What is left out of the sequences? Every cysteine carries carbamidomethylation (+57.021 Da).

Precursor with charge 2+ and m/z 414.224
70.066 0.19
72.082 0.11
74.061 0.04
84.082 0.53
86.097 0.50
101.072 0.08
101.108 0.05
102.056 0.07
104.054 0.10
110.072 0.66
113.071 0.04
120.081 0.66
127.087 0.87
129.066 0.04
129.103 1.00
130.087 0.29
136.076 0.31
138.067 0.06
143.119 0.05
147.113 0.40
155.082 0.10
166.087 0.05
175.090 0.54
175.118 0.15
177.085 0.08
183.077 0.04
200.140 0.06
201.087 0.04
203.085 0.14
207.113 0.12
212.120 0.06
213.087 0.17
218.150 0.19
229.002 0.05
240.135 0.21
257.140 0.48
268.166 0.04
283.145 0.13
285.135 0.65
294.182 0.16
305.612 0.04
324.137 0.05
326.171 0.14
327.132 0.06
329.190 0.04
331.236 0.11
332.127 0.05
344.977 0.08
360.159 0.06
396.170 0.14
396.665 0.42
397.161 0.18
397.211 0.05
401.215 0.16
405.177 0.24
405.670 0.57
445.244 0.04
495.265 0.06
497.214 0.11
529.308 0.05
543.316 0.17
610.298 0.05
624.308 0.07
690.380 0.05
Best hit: HFDPALK (55%); HFDPLAK (25%); HFPAVEK (10%)
Observed mass: 826.433 Da
Fragment annotation (top candidate): 70.066 imm(P) | 84.082 imm(K-17) | 86.097 imm(L/I) | 101.108 imm(K) | 110.072 imm(H) | 120.081 imm(F) | 129.103 y1-18 | 130.087 y1-17 | 147.113 y1 | 257.140 a2 | 285.135 b2 | 331.236 y3 | 360.159 internal-FDP | 397.211 internal-DPAL | 497.214 b4 | 543.316 y5 | 690.380 y6

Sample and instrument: Cleaved with trypsin. Setup: Q Exactive HF-X, HCD.